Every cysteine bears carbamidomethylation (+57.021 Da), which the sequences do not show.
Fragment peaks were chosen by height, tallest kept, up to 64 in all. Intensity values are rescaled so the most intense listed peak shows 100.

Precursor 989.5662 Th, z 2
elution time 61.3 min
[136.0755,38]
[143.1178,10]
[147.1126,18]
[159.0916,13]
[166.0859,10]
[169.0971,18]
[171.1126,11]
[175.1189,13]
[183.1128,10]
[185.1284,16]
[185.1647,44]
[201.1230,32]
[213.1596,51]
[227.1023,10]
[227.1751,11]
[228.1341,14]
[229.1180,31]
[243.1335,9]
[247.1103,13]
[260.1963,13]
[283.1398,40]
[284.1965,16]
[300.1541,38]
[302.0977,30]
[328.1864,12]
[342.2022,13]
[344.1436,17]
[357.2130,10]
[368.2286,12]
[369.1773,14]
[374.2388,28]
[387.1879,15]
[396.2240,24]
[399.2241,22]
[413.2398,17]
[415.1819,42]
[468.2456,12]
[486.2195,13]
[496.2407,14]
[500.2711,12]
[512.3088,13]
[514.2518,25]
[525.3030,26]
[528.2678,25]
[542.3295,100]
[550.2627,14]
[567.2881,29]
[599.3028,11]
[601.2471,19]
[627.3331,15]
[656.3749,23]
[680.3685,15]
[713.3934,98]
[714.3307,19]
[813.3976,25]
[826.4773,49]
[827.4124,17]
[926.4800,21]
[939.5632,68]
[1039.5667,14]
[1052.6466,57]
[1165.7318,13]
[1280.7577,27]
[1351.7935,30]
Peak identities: y(1) = 147.1126 | y(2) = 260.1963 | y(3) = 374.2388 | y(5) = 542.3295 | y(6) = 656.3749 | y(7) = 713.3934 | y(8) = 826.4773 | y(9) = 939.5632 | y(10) = 1052.6466 | y(11) = 1165.7318 | y(12) = 1280.7577 | y(13) = 1351.7935 | b(2) = 213.1596 | b(3) = 284.1965 | b(4) = 399.2241 | b(5) = 514.2518 | b(6) = 627.3331 | b(8) = 813.3976 | b(9) = 926.4800 | b(10) = 1039.5667 | y(3)-NH3 = 357.2130 | y(5)-NH3 = 525.3030 | b(5)-H2O = 496.2407 | a(2) = 185.1647 | int IG-CO = 143.1178 | int PA = 169.0971 | int IG = 171.1126 | int LA = 185.1284 | int DL-CO = 201.1230 | int II = 227.1751 | int NI = 228.1341 | int DL = 229.1180 | int NPA = 283.1398 | int LAD = 300.1541 | int ADD = 302.0977 | int DII = 342.2022 | int DDL = 344.1436 | int PANI = 396.2240 | int LADI = 413.2398 | int LADD = 415.1819
Possible sequences:
1. VLADDLADIILIGNPANIK (confidence 50%)
2. VLADDIADIILIGNPANIK (confidence 50%)
The I/L forms fit the peaks equally well.
Measured neutral mass: 1977.118 Da

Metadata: The proteins were cleaved with trypsin. Note that the data were acquired on Q Exactive with HCD fragmentation.